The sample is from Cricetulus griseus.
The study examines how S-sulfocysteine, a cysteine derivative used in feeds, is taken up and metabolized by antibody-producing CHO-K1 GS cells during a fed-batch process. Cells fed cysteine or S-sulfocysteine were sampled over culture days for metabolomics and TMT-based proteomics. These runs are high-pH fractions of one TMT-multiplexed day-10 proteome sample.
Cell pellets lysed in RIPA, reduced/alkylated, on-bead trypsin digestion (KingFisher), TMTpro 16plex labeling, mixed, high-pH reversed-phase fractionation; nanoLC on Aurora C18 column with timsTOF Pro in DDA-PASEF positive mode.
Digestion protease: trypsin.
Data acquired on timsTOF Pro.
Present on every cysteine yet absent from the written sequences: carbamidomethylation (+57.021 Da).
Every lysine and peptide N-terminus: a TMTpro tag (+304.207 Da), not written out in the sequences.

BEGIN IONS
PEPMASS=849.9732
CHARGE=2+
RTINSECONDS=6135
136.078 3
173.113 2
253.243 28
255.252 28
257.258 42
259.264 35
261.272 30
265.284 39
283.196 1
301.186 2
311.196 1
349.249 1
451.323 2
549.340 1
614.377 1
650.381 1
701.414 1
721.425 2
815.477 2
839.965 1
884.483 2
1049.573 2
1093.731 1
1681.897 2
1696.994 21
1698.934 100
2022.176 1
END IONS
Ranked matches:
  LMTAYNSYK 0.90
Mods: only the fixed ones
Intensity explained: 33%
Backbone bonds with an ion: 7 of 8
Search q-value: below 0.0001
From protein: Protein sel-1 homolog 1 (Sel1l, G3HA80)
Protein positions: 559-567
Protein's organism: Cricetulus griseus
Observed mass: 1697.932 Da
Fragment assignments: 1698.934: p, 136.078: Y immonium, 1049.573: y_6, 451.323: y_1, 721.425: b_4, 884.483: b_5, 614.377: y_2, 549.340: b_2, 701.414: y_3, 650.381: b_3